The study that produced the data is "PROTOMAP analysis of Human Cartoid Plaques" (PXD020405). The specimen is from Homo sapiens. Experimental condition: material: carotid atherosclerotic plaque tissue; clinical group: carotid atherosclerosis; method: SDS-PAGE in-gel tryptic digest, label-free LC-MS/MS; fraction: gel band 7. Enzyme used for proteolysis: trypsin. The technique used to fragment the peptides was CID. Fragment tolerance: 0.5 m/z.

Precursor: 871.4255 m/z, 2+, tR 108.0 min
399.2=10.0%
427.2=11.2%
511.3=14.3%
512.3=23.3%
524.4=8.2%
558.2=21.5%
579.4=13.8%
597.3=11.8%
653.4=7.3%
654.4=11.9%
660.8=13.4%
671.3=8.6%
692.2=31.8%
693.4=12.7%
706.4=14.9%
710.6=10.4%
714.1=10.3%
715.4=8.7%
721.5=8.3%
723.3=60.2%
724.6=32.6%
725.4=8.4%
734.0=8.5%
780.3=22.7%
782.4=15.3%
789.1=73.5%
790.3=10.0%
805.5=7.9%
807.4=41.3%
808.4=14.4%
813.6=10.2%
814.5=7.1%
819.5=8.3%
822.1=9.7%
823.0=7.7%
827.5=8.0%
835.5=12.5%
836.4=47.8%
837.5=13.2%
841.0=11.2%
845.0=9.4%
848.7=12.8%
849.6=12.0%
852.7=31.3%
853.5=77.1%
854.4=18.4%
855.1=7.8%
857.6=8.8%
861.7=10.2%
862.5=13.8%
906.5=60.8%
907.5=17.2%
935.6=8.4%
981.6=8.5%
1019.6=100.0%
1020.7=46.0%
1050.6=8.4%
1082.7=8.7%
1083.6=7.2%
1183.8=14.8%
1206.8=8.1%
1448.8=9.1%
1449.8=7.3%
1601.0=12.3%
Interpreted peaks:
- 692.2: b6
- 693.4: b6 13C
- 706.4: y6
- 807.4: y7
- 808.4: y7 13C
- 862.5: precursor-18^2
- 935.6: y8
- 1050.6: y9
- 1448.8: b13
- 1449.8: b13 13C
Proposed sequence: IYAC[Carbamidomethyl]ALDQTGLLEM[Oxidation]K (confidence 98%)
Elemental formula: C75H124N18O25S2 | Monoisotopic mass: 1740.8426 Da | Precursor mass error: -3.6 ppm | Bond coverage: 5 of 14 | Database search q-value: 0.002 | Measured neutral mass: 1740.836 Da | Cleavage: one end was not made by the enzyme